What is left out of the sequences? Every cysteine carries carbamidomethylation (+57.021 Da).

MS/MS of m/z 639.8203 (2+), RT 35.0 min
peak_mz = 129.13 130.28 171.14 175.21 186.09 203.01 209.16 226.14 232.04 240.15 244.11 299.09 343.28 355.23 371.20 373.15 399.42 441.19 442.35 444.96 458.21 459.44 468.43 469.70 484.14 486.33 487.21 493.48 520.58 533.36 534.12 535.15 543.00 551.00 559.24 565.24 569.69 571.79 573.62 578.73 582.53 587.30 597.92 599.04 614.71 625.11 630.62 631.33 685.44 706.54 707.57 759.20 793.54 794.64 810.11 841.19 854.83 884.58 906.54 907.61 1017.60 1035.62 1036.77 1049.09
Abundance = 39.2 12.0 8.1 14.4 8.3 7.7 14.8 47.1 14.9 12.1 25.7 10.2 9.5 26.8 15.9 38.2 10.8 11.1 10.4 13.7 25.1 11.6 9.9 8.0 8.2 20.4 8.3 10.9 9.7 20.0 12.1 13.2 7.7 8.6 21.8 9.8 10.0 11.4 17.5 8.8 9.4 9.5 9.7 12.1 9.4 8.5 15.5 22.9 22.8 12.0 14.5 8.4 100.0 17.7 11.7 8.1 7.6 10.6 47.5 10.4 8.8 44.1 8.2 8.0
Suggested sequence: DKEISFTPEGR
Conf.: 0.99
PTMs: none; Molecular formula: C55H87N15O20; Precursor neutral mass: 1277.626 Da
Annotated peaks:
175.21,y(1)
226.14,b(2)-H2O
232.04,y(2)
244.11,b(2)
343.28,y(3)-H2O
355.23,b(3)-H2O
373.15,b(3)
441.19,y(4)-NH3
458.21,y(4)
468.43,b(4)-H2O
486.33,b(4)
487.21,b(4) isotope
559.24,y(5)
582.53,y(10)++
706.54,y(6)
793.54,y(7)
794.64,y(7) isotope
906.54,y(8)
907.61,y(8) isotope
1017.60,y(9)-H2O
1035.62,y(9)
1036.77,y(9) isotope

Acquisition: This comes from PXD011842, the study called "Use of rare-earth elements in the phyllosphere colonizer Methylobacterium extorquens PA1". The sample was taken from Methylorubrum extorquens PA1. Sample conditions: strain: PA1; material: bacterial cells. The protein sample was treated with trypsin for digestion. MS/MS on Orbitrap Fusion, fragmentation by HCD. MS2 resolution: low (0.5 m/z tolerance).